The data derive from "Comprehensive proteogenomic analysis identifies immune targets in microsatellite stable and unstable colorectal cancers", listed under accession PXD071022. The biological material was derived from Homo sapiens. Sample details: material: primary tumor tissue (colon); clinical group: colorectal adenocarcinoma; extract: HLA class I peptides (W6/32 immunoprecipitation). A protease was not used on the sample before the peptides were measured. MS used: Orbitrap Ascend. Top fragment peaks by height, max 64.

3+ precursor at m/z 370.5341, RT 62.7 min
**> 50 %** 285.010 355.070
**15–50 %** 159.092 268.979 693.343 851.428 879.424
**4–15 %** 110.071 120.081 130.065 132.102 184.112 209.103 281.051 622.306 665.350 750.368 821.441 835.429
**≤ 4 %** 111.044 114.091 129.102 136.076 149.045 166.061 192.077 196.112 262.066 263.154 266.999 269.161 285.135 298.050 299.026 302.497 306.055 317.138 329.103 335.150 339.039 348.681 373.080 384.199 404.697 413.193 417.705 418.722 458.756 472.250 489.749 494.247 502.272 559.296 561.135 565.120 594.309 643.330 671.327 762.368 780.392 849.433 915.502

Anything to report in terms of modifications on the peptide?
No, none to report.

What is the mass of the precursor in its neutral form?
M = (m/z − 1.00728) × 3 = 1108.580 Da.

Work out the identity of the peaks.
y_1 +I 132.102, b_2 +AH 209.103, b_4 +ER 494.247, b_5 +Q 622.306, b_6 +A 693.343, b_7 +W 879.424, b_8²⁺ +V 489.749, y_1-H2O 114.091, a_5 594.309, a_6 665.350, a_7 851.428, imm. H 110.071, imm. W 159.092

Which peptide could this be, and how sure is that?
AHERQAWVI [99%]

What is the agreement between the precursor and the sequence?
Against the calculated m/z of 370.5332, the error is +2.4 ppm.